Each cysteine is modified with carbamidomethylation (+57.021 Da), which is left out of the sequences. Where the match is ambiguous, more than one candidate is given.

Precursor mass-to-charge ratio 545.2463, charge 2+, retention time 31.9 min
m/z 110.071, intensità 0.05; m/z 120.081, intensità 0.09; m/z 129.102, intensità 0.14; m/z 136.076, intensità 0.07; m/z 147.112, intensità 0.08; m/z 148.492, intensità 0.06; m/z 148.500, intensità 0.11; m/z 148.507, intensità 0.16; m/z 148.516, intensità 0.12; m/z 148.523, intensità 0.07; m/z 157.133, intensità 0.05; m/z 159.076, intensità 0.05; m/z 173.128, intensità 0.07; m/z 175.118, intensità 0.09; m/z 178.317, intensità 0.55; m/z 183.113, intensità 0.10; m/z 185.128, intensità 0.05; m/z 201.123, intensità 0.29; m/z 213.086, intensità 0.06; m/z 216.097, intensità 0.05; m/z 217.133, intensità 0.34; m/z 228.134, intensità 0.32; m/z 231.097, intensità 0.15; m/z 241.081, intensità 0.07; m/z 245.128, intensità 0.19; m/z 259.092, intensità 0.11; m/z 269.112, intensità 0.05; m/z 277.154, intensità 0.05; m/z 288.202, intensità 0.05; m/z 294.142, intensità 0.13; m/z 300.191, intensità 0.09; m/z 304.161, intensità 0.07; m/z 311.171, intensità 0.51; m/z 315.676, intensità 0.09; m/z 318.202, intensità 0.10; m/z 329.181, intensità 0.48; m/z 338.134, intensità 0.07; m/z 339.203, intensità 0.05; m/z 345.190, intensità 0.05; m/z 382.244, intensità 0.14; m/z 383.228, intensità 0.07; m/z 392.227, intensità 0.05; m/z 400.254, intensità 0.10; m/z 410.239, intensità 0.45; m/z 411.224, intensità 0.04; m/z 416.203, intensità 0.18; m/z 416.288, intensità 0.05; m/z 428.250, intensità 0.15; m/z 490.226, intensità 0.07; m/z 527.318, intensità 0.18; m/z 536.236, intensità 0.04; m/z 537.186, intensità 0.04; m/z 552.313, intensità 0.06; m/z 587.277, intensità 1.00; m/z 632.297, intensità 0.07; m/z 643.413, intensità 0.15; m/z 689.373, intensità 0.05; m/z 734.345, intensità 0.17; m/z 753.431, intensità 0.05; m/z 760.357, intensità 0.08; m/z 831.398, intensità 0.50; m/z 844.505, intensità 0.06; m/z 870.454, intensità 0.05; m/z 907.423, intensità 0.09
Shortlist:
#1 EEPFPGEER [confident, 99%]
PTMs: none
Theoretical neutral mass: 1088.4775 Da
Precursor mass error: +0.5 ppm
Matched intensity: 30%
Cleavages seen: 6 of 8
Measured neutral mass: 1088.478 Da
Stretches of unproven order: G6-E7
Assigned peaks: 175.118 (y1); 304.161 (y2); 490.226 (y4); 587.277 (y5); 294.142 (y5²⁺); 734.345 (y6); 831.398 (y7); 416.203 (y7²⁺); 259.092 (b2); 241.081 (b2-H2O); 338.134 (b3-H2O); 231.097 (a2); 536.236 (parent-H2O²⁺); 120.081 (imm F)

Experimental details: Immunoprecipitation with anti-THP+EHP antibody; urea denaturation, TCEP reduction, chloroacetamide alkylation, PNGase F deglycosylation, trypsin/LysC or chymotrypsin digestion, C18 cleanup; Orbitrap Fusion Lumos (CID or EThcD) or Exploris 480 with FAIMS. Proteolytic enzyme: trypsin. Fragmentation type: HCD.